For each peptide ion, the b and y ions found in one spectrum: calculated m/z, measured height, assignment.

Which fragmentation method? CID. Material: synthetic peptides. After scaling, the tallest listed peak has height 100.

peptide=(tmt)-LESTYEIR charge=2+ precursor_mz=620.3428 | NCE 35
[175.119,2%] (y1)|[288.203,58%] (y2)|[343.254,6%] (b1)|[472.297,12%] (b2)|[559.329,3%] (b3)
[580.309,1%] (y4)|[660.377,8%] (b4)|[681.357,2%] (y5)|[768.389,14%] (y6)|[823.440,14%] (b5)
[897.431,13%] (y7)|[952.482,100%] (b6)|[1065.567,13%] (b7)

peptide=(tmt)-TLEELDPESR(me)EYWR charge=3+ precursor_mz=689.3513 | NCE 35
[444.302,1%] (b2)|[455.730,16%] (y6^2+)|[524.262,3%] (y3)|[568.778,100%] (y8^2+)|[573.345,3%] (b3)
[626.291,1%] (y9^2+)|[653.304,3%] (y4)|[682.833,2%] (y10^2+)|[702.387,4%] (b4)|[747.355,2%] (y11^2+)
[771.896,3%] (b11^2+)|[815.471,3%] (b5)|[853.428,3%] (b12^2+)|[868.418,2%] (y13^2+)|[910.453,1%] (y6)
[930.498,66%] (b6)|[946.467,3%] (b13^2+)|[1156.594,2%] (b8)

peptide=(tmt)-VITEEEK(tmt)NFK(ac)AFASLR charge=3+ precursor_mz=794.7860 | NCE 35
[288.203,2%] (y2)|[329.239,24%] (b1)|[375.235,5%] (y3)|[442.323,15%] (b2)|[446.272,7%] (y4)
[543.370,9%] (b3)|[593.341,11%] (y5)|[644.382,22%] (b7^2+)|[664.378,17%] (y6)|[672.413,23%] (b4)
[701.403,16%] (b8^2+)|[726.930,59%] (y10^2+)|[774.937,29%] (b9^2+)|[801.456,13%] (b5)|[834.483,15%] (y7)
[855.972,35%] (y12^2+)|[859.990,52%] (b10^2+)|[895.509,59%] (b11^2+)|[920.494,13%] (y13^2+)|[930.498,18%] (b6)
[969.043,16%] (b12^2+)|[971.018,22%] (y14^2+)|[981.552,11%] (y8)|[1004.561,27%] (b13^2+)|[1027.560,100%] (y15^2+)
[1048.077,8%] (b14^2+)|[1095.595,26%] (y9)|[1104.620,37%] (b15^2+)|[1452.852,1%] (y10)|[1548.867,1%] (b9)

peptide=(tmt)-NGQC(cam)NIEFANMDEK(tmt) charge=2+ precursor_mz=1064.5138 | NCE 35
[344.213,9%] (b1)|[376.276,18%] (y1)|[401.235,6%] (b2)|[505.318,100%] (y2)|[529.293,16%] (b3)
[620.345,13%] (y3)|[689.324,11%] (b4)|[751.386,15%] (y4)|[800.371,1%] (y11^2+)|[803.367,49%] (b5)
[864.400,2%] (y12^2+)|[865.429,40%] (y5)|[916.451,40%] (b6)|[936.466,45%] (y6)|[1045.493,56%] (b7)
[1083.534,56%] (y7)|[1192.562,27%] (b8)|[1212.577,49%] (y8)|[1263.599,25%] (b9)|[1325.661,18%] (y9)
[1377.642,15%] (b10)|[1439.704,13%] (y10)|[1508.682,8%] (b11)|[1599.734,13%] (y11)|[1623.709,69%] (b12)
[1727.793,2%] (y12)|[1752.752,14%] (b13)|[1784.814,9%] (y13)

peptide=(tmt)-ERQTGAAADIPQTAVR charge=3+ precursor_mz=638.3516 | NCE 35
[258.161,3%] (b2^2+)|[322.190,3%] (b3^2+)|[336.195,16%] (y6^2+)|[359.213,3%] (b1)|[392.737,5%] (y7^2+)
[401.224,5%] (b5^2+)|[436.743,11%] (b6^2+)|[446.272,8%] (y4)|[472.262,24%] (b7^2+)|[507.780,18%] (b8^2+)
[515.314,3%] (b2)|[556.807,8%] (y11^2+)|[565.294,100%] (b9^2+)|[574.331,5%] (y5)|[621.836,71%] (b10^2+)
[670.362,3%] (b11^2+)|[671.383,76%] (y6)|[784.468,50%] (y7)|[820.434,11%] (b14^2+)|[899.495,8%] (y8)
[970.532,5%] (y9)|[1129.580,5%] (b9)|[1242.664,5%] (b10)

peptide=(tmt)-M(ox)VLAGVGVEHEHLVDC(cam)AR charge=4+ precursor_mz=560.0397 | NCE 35
[367.187,2%] (y6^2+)|[377.206,4%] (b1)|[406.187,5%] (y3)|[422.528,2%] (y10^3+)|[435.716,1%] (y7^2+)
[455.551,4%] (y11^3+)|[474.558,23%] (y12^3+)|[476.274,21%] (b2)|[500.237,3%] (y8^2+)|[502.264,9%] (b12^3+)
[507.581,15%] (y13^3+)|[521.214,9%] (y4)|[526.588,28%] (y14^3+)|[539.959,17%] (b13^3+)|[550.267,21%] (y15^3+)
[568.767,5%] (y9^2+)|[572.982,4%] (b14^3+)|[587.962,3%] (y16^3+)|[589.358,12%] (b3)|[611.324,3%] (b15^3+)
[619.842,2%] (b10^2+)|[620.282,9%] (y5)|[620.984,6%] (y17^3+)|[633.288,13%] (y10^2+)|[660.395,15%] (b4)
[664.668,4%] (b16^3+)|[682.822,14%] (y11^2+)|[684.363,4%] (b11^2+)|[688.347,2%] (b17^3+)|[711.333,100%] (y12^2+)
[717.417,26%] (b5)|[733.366,2%] (y6)|[752.893,12%] (b12^2+)|[760.867,9%] (y13^2+)|[789.378,35%] (y14^2+)
[809.435,2%] (b13^2+)|[816.485,5%] (b6)|[824.897,20%] (y15^2+)|[870.425,1%] (y7)|[873.507,4%] (b7)

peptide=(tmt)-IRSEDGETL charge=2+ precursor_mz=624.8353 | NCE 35
[233.150,3%] (y2)|[343.254,2%] (b1)|[358.219,10%] (b4^2+)|[415.732,100%] (b5^2+)|[419.214,1%] (y4)
[444.243,4%] (b6^2+)|[453.712,1%] (y8^2+)|[499.355,3%] (b2)|[508.764,25%] (b7^2+)|[559.288,25%] (b8^2+)
[586.387,2%] (b3)|[715.430,2%] (b4)|[830.457,6%] (b5)|[887.478,1%] (b6)|[906.416,3%] (y8)
[1016.521,6%] (b7)|[1117.569,1%] (b8)

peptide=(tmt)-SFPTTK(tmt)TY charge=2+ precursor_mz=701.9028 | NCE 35
[317.202,30%] (b1)|[371.221,2%] (y4^2+)|[421.745,4%] (y5^2+)|[464.271,45%] (b2)|[470.271,2%] (y6^2+)
[543.805,5%] (y7^2+)|[560.842,29%] (b6^2+)|[561.323,30%] (b3)|[611.366,38%] (b7^2+)|[640.387,15%] (y3)
[662.371,6%] (b4)|[741.434,10%] (y4)|[763.419,5%] (b5)|[842.482,9%] (y5)|[939.535,100%] (y6)
[1086.603,23%] (y7)

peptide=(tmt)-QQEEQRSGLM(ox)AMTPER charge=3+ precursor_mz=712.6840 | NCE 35
[514.770,14%] (b6^2+)|[586.797,29%] (b8^2+)|[615.330,29%] (b3)|[696.840,100%] (y12^2+)|[744.373,100%] (b4)
[761.361,29%] (y13^2+)|[868.419,14%] (b13^2+)|[981.467,43%] (b15^2+)

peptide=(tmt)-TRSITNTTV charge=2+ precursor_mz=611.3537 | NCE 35
[219.134,4%] (y2)|[331.218,3%] (b1)|[344.221,1%] (b4^2+)|[394.745,1%] (b5^2+)|[434.225,2%] (y4)
[451.766,15%] (b6^2+)|[487.319,3%] (b2)|[502.290,37%] (b7^2+)|[535.272,13%] (y5)|[552.814,100%] (b8^2+)
[574.351,2%] (b3)|[687.435,4%] (b4)|[788.483,4%] (b5)|[891.489,2%] (y8)|[902.526,7%] (b6)
[1003.573,9%] (b7)|[1104.621,2%] (b8)